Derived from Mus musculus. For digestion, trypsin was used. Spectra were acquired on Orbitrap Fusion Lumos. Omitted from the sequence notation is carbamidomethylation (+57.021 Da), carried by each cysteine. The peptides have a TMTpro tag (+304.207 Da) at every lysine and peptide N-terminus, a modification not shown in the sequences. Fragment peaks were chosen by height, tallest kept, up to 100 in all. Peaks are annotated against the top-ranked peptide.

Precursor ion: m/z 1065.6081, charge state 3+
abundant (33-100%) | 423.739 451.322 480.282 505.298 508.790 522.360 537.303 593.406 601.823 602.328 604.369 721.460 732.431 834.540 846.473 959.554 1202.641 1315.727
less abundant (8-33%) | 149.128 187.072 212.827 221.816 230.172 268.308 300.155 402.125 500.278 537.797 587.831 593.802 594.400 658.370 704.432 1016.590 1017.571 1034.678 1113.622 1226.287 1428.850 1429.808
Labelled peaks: internal GE at 187.07 | y1 at 451.32 | b2 at 505.30 | y2 at 522.36 | y3 at 593.41 | b3 at 604.37 | y4-NH3 at 704.43 | y4 at 721.46 | b4 at 732.43 | y5 at 834.54 | b5 at 846.47 | b6 at 959.55 | b7 at 1016.59 | y7 at 1034.68 | b9 at 1202.64 | b10 at 1315.73
Interpretation: AEVQNLGGELVVSGVDSAMSLIQAAK [highly likely, 90%]
Modified residues: only the fixed ones | Formula: C126[13C]14H238N32[15N]4O45S | Precursor error: +16.0 ppm | Matched intensity: 58% | Bonds covered: 14 of 25 | Protein match: Catenin alpha-1 (Ctnna1, P26231) | Species: Mus musculus | Neutral mass: 3193.802 Da | Stretches of unproven order: A1-E2, G8-E9, V11-M19, S20-L21